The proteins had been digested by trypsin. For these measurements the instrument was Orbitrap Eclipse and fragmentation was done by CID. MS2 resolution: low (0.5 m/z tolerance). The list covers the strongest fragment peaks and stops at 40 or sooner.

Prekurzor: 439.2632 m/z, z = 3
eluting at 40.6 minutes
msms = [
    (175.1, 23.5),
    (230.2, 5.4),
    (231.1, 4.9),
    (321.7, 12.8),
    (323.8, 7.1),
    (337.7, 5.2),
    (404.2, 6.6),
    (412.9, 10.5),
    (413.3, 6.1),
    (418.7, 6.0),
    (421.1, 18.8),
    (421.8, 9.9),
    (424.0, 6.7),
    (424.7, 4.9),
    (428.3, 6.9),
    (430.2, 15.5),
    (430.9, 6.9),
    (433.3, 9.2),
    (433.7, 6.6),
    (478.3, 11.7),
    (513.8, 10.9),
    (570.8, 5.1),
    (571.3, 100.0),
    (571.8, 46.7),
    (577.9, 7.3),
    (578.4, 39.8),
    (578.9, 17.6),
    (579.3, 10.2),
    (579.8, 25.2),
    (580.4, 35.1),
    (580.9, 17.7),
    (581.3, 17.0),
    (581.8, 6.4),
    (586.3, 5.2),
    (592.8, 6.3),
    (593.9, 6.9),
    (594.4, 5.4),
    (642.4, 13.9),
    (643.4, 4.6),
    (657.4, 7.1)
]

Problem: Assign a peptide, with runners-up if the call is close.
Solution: [+304.2071]-RAAAPALADR
ID confidence: firm

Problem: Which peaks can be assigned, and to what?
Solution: 175.1 = y1 | 642.4 = y6 | 321.7 = y6^2+ | 428.3 = y9^2+ | 421.8 = b6^2+ | 478.3 = b7^2+ | 513.8 = b8^2+ | 571.3 = b9^2+ | 586.3 = b3-NH3 | 657.4 = b4-NH3 | 412.9 = b6-H2O^2+ | 643.4 = y6 13C

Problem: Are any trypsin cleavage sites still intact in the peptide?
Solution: 1 missed: after R1.